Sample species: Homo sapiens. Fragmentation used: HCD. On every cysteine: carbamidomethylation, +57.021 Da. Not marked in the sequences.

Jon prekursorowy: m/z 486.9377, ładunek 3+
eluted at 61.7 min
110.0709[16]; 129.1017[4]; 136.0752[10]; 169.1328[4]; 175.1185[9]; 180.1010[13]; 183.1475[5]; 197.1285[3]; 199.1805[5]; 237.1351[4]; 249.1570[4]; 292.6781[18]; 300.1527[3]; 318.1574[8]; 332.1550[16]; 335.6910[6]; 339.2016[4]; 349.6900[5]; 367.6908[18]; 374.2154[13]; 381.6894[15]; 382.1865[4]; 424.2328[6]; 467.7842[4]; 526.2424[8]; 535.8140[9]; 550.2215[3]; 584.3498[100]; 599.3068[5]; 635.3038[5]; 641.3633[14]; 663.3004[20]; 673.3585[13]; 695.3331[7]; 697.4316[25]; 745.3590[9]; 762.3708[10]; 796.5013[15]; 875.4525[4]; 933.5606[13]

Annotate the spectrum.
y1 at 175.1185, y3 at 374.2154, y5 at 584.3498, y5^2 at 292.6781, y6 at 697.4316, y7 at 796.5013, y8 at 933.5606, y9^2 at 535.8140, y11^2 at 673.3585, b4 at 526.2424, b5 at 663.3004, b5^2 at 332.1550, b6 at 762.3708, b6^2 at 381.6894, b7 at 875.4525, y11-CH4SO^2 at 641.3633, b2-CH4SO at 197.1285, b5-CH4SO at 599.3068, a5 at 635.3038, internal-HV at 237.1351, internal-PIQ at 339.2016, internal-M[+15.9949]QHH at 550.2215, Imm-H at 110.0709

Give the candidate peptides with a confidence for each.
IM[+15.9949]QHHVLPIQAR, probability 99%